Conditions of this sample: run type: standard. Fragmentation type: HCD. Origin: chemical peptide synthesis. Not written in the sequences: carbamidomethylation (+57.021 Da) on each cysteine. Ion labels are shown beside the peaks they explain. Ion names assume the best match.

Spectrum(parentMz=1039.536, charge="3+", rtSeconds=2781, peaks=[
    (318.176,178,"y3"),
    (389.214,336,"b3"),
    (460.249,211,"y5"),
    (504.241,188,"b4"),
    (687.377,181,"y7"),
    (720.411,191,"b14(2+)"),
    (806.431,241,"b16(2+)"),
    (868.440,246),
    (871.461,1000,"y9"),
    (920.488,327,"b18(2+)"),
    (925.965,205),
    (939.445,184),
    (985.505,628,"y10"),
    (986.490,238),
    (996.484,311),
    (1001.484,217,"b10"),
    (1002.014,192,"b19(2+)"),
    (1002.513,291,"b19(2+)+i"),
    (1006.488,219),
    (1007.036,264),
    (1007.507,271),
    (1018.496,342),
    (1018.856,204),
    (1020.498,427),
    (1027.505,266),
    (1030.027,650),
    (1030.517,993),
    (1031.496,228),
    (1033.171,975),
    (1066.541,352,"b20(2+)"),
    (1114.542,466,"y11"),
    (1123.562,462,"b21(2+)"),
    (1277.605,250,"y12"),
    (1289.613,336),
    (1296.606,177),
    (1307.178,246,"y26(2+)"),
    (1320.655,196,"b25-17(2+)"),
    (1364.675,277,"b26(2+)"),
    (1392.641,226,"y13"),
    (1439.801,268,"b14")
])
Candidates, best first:
1. FLQDPAGSGKIVLIGDLDYENPSNLAAGNK, probability 90%
PTMs: none
Calculated monoisotopic mass: 3115.5826 Da
Intensity explained: 51%
Observed mass: 3115.586 Da
Stretches of unproven order: F1-Q3, P5-K10, I11-I14, G15-D16, P22-S23, N24-L25, G28-K30